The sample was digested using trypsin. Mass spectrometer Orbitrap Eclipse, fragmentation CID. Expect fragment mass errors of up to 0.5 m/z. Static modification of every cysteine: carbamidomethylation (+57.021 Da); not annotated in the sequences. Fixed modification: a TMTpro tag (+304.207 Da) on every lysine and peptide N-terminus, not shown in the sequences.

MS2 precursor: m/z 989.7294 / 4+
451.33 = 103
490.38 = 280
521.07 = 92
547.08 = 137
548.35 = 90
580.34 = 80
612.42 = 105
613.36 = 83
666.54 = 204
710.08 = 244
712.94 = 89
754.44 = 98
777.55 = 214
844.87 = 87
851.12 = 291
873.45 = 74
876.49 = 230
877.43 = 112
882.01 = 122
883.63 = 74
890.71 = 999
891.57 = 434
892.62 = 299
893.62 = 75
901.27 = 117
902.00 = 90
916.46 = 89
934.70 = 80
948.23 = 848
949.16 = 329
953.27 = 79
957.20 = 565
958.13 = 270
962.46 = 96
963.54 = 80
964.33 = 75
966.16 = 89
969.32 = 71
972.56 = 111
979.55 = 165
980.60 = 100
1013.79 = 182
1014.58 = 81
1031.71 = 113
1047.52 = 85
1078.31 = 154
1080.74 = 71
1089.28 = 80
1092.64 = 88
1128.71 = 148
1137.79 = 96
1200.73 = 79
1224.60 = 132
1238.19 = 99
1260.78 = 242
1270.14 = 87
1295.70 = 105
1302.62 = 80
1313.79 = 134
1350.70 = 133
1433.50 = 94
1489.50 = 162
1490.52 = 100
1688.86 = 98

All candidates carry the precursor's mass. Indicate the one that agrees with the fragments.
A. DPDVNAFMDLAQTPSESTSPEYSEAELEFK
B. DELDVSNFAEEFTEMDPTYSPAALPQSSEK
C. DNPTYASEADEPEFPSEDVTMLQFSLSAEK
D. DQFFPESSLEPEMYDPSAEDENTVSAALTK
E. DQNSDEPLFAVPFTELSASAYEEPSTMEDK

B, sequence DELDVSNFAEEFTEMDPTYSPAALPQSSEK. b and y ions matched to peaks: 5 for A, 20 for B, 4 for C, 2 for D and 5 for E.

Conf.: almost certain
Assigned peaks: 451.33 is y1, 490.38 is y6++, 547.08 is y7++, 580.34 is y2, 666.54 is y10++, 710.08 is y11++, 754.44 is y4, 777.55 is b4 or b11++, 876.49 is b5, 877.43 is b5 iso1, 890.71 is y14++, 948.23 is y15++, 963.54 is b6, 979.55 is y6, 980.60 is y6 iso1, 1013.79 is y16++, 1031.71 is b15++, 1078.31 is y17++, 1089.28 is b16++, 1092.64 is y7, 1128.71 is y18++ or b17-H2O++, 1137.79 is b17++, 1224.60 is b8, 1260.78 is b19-H2O++, 1295.70 is b9, 1313.79 is y10-H2O, 1489.50 is b24++, 1688.86 is b28++